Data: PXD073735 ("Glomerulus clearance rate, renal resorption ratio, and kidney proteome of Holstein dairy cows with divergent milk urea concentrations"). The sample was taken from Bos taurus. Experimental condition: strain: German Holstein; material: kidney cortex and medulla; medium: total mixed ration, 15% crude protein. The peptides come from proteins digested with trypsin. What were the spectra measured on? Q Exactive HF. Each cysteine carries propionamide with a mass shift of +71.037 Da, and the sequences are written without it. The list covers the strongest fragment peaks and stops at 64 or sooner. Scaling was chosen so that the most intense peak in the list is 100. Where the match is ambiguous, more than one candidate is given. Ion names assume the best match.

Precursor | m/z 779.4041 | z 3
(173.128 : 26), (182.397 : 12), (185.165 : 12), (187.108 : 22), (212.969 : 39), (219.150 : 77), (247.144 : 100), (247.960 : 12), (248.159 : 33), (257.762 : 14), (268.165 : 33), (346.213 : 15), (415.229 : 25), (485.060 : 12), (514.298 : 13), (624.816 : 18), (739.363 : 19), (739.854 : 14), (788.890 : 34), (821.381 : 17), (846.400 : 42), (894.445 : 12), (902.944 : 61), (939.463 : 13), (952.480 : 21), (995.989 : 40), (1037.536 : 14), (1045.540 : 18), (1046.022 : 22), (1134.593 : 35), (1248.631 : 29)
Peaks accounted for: {"248.159": "y2", "1037.536": "y8", "1134.593": "y9", "1248.631": "y10", "624.816": "y10^2+", "739.363": "y12^2+", "788.890": "y13^2+", "846.400": "y14^2+", "902.944": "y15^2+", "952.480": "y16^2+", "995.989": "y17^2+", "1045.540": "y18^2+", "247.144": "b2", "346.213": "b3", "894.445": "y15-NH3^2+", "415.229": "b4-H2O", "514.298": "b5-H2O", "219.150": "a2", "187.108": "internal VS"}
Putative peptide: VFVSVLDVNDNPPRFPYETK
Chance of being right: 99%
Modifications: none
Elemental formula: C108H162N26O32
Monoisotopic mass: 2335.1848 Da
Mass error: +2.4 ppm
Protein: Cadherin-related family member 5 (CDHR5, A7E2Z4)
Taxon: Bos taurus
Neutral mass: 2335.190 Da
Order taken from the database: V1-F2, N9-D10, P13-E18, T19-K20